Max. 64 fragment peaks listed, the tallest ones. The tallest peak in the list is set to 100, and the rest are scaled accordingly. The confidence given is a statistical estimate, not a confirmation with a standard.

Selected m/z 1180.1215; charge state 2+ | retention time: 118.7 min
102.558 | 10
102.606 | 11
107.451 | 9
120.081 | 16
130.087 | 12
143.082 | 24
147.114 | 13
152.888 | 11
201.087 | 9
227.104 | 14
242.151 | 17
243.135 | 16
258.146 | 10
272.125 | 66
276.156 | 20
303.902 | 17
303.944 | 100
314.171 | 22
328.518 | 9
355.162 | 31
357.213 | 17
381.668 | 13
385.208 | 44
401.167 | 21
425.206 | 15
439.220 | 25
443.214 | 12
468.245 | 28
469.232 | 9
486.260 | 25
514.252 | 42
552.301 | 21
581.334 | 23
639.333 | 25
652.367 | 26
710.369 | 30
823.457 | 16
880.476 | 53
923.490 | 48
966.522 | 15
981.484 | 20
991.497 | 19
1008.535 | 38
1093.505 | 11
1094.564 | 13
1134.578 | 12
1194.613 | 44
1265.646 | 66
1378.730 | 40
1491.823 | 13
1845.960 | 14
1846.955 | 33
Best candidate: AAELEPEQLLAWQGLASLYEK (confidence 0.90)
Molecular formula: C108H167N25O34
Calculated monoisotopic mass: 2358.2107 Da
Mass error: +7.5 ppm
Explained intensity: 72%
Bonds covered: 17 of 20
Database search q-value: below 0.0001
Organism: Mus musculus
Annotated peaks:
102.558 | 10 (none)
102.606 | 11 (none)
107.451 | 9 (none)
120.081 | 16 (none)
130.087 | 12 (y1-NH3)
143.082 | 24 (b2)
147.114 | 13 (y1)
152.888 | 11 (none)
201.087 | 9 (internal AE)
227.104 | 14 (internal EP)
242.151 | 17 (internal QL)
243.135 | 16 (internal EL)
258.146 | 10 (y2-H2O)
272.125 | 66 (b3)
276.156 | 20 (y2)
303.902 | 17 (none)
303.944 | 100 (none)
314.171 | 22 (internal AEL)
328.518 | 9 (none)
355.162 | 31 (internal PEQ)
357.213 | 17 (a4)
381.668 | 13 (none)
385.208 | 44 (b4)
401.167 | 21 (none)
425.206 | 15 (none)
439.220 | 25 (y3)
443.214 | 12 (internal AELE)
468.245 | 28 (internal PEQL)
469.232 | 9 (internal ELEP)
486.260 | 25 (none)
514.252 | 42 (b5)
552.301 | 21 (y4)
581.334 | 23 (none)
639.333 | 25 (y5)
652.367 | 26 (internal PEQLLA)
710.369 | 30 (y6)
823.457 | 16 (y7)
880.476 | 53 (y8)
923.490 | 48 (y16^2)
966.522 | 15 (none)
981.484 | 20 (b9)
991.497 | 19 (y9-NH3)
1008.535 | 38 (y9)
1093.505 | 11 (none)
1094.564 | 13 (b10)
1134.578 | 12 (none)
1194.613 | 44 (y10)
1265.646 | 66 (y11)
1378.730 | 40 (y12)
1491.823 | 13 (y13)
1845.960 | 14 (y16)
1846.955 | 33 (none)

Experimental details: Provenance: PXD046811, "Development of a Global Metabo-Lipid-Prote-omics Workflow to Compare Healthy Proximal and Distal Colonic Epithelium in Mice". This one is from Mus musculus. Proximal and distal colonic epithelium of healthy wild-type mice were compared using a combined metabolomics, lipidomics and proteomics workflow. Each colon region was sampled from four mice in three biopsies each. The proteomics data are label-free. Cleaved with trypsin. The instrument in this experiment was Q Exactive HF-X; ions were fragmented by HCD.